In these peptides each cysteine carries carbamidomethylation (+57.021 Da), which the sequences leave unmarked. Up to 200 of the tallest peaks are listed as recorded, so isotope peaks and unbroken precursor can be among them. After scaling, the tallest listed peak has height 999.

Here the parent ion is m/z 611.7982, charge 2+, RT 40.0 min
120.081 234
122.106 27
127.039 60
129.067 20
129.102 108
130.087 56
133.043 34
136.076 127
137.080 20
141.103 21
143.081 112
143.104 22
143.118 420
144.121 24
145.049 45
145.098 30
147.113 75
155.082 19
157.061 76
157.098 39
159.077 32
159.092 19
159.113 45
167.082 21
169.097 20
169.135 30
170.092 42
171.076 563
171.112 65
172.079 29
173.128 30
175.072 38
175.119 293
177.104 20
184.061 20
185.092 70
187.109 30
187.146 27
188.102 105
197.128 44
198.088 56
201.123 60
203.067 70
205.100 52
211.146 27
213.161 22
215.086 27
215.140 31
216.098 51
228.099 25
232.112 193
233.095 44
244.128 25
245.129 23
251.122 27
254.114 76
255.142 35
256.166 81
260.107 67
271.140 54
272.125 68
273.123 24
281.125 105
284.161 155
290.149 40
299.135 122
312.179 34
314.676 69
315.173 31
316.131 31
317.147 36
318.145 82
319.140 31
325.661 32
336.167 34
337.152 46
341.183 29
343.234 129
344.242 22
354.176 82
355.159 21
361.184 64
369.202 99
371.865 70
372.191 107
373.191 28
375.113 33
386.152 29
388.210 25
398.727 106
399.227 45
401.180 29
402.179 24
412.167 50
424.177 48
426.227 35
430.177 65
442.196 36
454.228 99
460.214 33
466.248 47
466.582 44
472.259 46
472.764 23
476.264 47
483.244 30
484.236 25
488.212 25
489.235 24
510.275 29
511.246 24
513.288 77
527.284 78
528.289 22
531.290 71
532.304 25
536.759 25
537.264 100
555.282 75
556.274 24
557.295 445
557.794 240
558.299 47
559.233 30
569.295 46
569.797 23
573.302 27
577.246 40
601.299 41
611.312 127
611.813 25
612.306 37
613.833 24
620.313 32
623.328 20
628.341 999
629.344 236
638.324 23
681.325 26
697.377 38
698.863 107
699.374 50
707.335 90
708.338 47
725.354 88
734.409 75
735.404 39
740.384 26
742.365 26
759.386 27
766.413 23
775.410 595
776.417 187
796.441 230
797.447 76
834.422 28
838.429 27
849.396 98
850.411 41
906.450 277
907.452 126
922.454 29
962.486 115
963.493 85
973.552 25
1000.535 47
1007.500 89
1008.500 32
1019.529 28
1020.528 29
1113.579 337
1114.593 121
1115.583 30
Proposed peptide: GGTTMFPGIADR
Estimated probability: 0.99
Molecular formula: C52H83N15O17S; Error: +0.5 ppm; Matched intensity: 30%; Bond coverage: 8 of 11; Termini: one end was not made by the enzyme; Stretches of unproven order: G1-T3, G8-I9
Fragment annotation: 175.119 (y1 +R) | 290.149 (y2 +D) | 361.184 (y3 +A) | 531.290 (y5 +GI) | 628.341 (y6 +P) | 314.676 (y6 2+) | 775.410 (y7 +F) | 388.210 (y7 2+) | 906.450 (y8 +M) | 1007.500 (y9 +T) | 216.098 (b3 +GGT) | 317.147 (b4 +T) | 273.123 (y2-NH3) | 198.088 (b3-H2O) | 299.135 (b4-H2O) | 430.177 (b5-H2O) | 577.246 (b6-H2O) | 188.102 (a3) | 454.228 (int. PGIAD) | 120.081 (immonium F) | 629.344 (y6 isotope) | 776.417 (y7 isotope) | 907.452 (y8 isotope) | 1008.500 (y9 isotope)

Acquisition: Proteomic comparison of mechanical injury-induced cysts and early stolons of the immortal jellyfish Turritopsis sp., focusing on extracellular signal sensing and translation initiation. Three biological replicates of each stage were analysed label-free. The digesting enzyme was trypsin. Instrument and fragmentation method: LTQ Orbitrap, HCD.